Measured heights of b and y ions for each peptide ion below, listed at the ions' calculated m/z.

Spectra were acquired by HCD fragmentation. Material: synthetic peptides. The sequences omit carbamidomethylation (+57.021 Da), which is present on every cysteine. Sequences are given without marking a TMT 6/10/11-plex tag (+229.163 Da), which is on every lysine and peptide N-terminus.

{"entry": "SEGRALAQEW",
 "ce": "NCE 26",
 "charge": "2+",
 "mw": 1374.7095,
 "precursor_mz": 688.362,
 "mz": [205.097, 317.202, 334.140, 365.706, 422.248, 446.245, 457.766, 462.198, 521.796, 533.235, 586.317, 659.367, 717.357, 730.405, 843.489, 914.526, 930.479, 1042.584, 1059.522, 1171.627],
 "RelativeIntensity": [10, 4, 4, 2, 9, 18, 6, 3, 18, 3, 100, 5, 2, 2, 3, 5, 19, 9, 5, 5],
 "ann": ["y1", "b1", "y2", "b5²⁺", "b6²⁺", "b2", "b7²⁺", "y3", "b8²⁺", "y4", "b9²⁺", "b4", "y6", "b5", "b6", "b7", "y8", "b8", "y9", "b9"]}

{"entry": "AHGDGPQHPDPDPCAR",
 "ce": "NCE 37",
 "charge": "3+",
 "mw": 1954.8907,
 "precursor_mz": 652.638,
 "mz": [175.119, 246.156, 301.207, 305.661, 334.172, 358.163, 382.698, 438.266, 446.727, 464.203, 495.288, 503.239, 515.257, 532.733, 610.315, 621.297, 667.336, 673.799, 715.319, 727.337, 764.389, 830.346, 892.447, 927.399, 1029.506, 1064.458],
 "RelativeIntensity": [5, 2, 5, 2, 7, 3, 13, 7, 11, 1, 2, 100, 5, 2, 27, 5, 11, 1, 41, 6, 2, 3, 31, 17, 3, 1],
 "ann": ["y1", "y2", "b1", "b4²⁺", "b5²⁺", "y6²⁺", "b6²⁺", "b2", "b7²⁺", "y8²⁺", "b3", "y4", "b8²⁺", "y9²⁺", "b4", "b10²⁺", "b5", "y12²⁺", "y6", "b12²⁺", "b6", "y7", "b7", "y8", "b8", "y9"]}

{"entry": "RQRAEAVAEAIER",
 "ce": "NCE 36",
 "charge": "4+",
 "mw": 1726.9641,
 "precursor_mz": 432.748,
 "mz": [175.119, 193.639, 209.126, 224.149, 244.645, 247.828, 290.842, 304.162, 314.521, 335.719, 347.544, 371.223, 386.271, 414.237, 417.246, 435.759, 437.916, 471.278, 488.283, 520.812, 556.330, 617.325, 620.852, 656.370, 688.362],
 "RelativeIntensity": [59, 1, 5, 3, 3, 2, 75, 65, 44, 4, 29, 23, 2, 13, 64, 86, 2, 91, 100, 76, 62, 44, 65, 12, 28],
 "ann": ["y1", "b1²⁺", "y3²⁺", "b3³⁺", "y4²⁺", "b4³⁺", "b5³⁺", "y2", "b6³⁺", "b3²⁺", "b7³⁺", "b8³⁺", "b1", "b9³⁺", "y3", "b5²⁺", "b10³⁺", "b6²⁺", "y4", "b7²⁺", "b8²⁺", "y5", "b9²⁺", "b10²⁺", "y6"]}